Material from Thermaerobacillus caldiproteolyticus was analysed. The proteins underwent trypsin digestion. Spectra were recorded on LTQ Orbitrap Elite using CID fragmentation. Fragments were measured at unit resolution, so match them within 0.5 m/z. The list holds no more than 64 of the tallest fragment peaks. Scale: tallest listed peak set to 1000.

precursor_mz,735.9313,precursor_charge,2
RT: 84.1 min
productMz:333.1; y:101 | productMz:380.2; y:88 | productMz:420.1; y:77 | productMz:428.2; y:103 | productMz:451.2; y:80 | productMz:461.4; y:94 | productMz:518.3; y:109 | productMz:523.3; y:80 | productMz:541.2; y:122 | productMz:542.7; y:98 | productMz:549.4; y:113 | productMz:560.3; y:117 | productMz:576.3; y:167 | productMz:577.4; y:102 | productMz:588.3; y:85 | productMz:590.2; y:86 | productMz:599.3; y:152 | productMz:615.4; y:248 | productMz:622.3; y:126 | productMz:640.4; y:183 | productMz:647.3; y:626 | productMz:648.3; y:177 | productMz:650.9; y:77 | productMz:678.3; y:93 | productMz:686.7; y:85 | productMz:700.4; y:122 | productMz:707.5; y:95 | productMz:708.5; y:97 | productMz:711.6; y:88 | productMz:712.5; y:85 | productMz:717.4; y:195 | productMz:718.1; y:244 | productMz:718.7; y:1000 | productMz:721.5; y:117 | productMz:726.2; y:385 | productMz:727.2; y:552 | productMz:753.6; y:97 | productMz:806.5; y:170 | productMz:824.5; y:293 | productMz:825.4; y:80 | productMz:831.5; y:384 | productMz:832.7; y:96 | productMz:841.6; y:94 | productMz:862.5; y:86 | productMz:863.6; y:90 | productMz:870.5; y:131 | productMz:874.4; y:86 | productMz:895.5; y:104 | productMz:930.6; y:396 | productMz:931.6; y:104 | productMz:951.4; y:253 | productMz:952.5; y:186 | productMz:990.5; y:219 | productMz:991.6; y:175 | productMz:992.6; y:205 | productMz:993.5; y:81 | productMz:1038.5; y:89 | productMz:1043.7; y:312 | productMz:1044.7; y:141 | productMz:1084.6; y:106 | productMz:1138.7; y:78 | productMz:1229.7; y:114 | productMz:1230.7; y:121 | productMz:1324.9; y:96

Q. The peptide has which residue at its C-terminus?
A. Lysine [K].

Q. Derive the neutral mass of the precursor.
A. 1469.848 Da, the result of (m/z minus 1.00728) times 2.

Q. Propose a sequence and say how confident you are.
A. LGSAVIVLASVQGEK - 99%

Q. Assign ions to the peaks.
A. y6 = 647.3, precursor-H2O++ = 727.2, y9 = 930.6, y8 = 831.5, y10 = 1043.7, b9 = 824.5, b11-H2O = 992.6, b7 = 640.4, y6 isotope = 648.3, b9-H2O = 806.5, y10 isotope = 1044.7, b7-H2O = 622.3, y7-H2O = 700.4, y5 = 560.3, y9 isotope = 931.6, b5 = 428.2, y3 = 333.1, b8 = 753.6, y8 isotope = 832.7, b14 = 1324.9, y4 = 461.4, b11-H2O isotope = 993.5, b6-H2O = 523.3, b9 isotope = 825.4, b12 = 1138.7, y13++ = 650.9

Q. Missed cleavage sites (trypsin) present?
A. There are none.

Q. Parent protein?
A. Alanine--tRNA ligase (alaS, A0A7W0BYM3), residues 799 to 813.